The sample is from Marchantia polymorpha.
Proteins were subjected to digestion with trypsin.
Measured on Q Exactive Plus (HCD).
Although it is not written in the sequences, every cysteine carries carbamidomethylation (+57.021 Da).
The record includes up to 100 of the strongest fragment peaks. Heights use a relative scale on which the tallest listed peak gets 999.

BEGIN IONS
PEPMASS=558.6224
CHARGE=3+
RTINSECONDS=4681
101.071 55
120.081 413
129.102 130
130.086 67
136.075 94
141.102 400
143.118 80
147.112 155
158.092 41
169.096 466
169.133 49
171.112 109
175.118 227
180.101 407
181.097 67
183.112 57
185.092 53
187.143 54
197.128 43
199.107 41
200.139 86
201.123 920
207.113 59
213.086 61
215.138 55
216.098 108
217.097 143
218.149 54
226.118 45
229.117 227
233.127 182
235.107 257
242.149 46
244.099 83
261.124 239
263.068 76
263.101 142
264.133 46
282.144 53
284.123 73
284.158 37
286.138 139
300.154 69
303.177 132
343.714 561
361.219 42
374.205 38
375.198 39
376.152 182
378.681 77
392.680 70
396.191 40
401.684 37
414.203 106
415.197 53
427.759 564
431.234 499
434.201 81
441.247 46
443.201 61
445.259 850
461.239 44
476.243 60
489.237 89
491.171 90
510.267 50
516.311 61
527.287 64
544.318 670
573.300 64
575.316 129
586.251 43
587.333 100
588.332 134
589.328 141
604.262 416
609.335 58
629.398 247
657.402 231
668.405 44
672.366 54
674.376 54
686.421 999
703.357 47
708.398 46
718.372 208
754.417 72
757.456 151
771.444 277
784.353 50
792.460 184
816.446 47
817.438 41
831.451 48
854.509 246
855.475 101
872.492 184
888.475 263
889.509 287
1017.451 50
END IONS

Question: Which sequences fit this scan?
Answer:
- LM[Oxidation]DLDPTTNLLQQR 0.99

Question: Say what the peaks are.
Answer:
m/z 175.118: y(1)
m/z 303.177: y(2)
m/z 431.234: y(3)
m/z 544.318: y(4)
m/z 657.402: y(5)
m/z 771.444: y(6)
m/z 872.492: y(7)
m/z 261.124: b(2)
m/z 376.152: b(3)
m/z 489.237: b(4)
m/z 604.262: b(5)
m/z 1017.451: b(9)
m/z 158.092: y(1)-NH3
m/z 527.287: y(4)-NH3
m/z 754.417: y(6)-NH3
m/z 197.128: b(2)-CH4SO
m/z 586.251: b(5)-H2O
m/z 784.353: b(7)-H2O
m/z 461.239: a(4)
m/z 282.144: int. PTT-H2O
m/z 300.154: int. PTT
m/z 101.071: Imm-Q
Further peaks fit a co-eluting peptide: DLPYLQAVAK, charge 2, m/z 559.32; its peaks: y(1) 147.112, y(2) 218.149, b(2) 229.117, y(5) 516.311, y(6) 629.398, y(7) 792.460, y(8) 889.509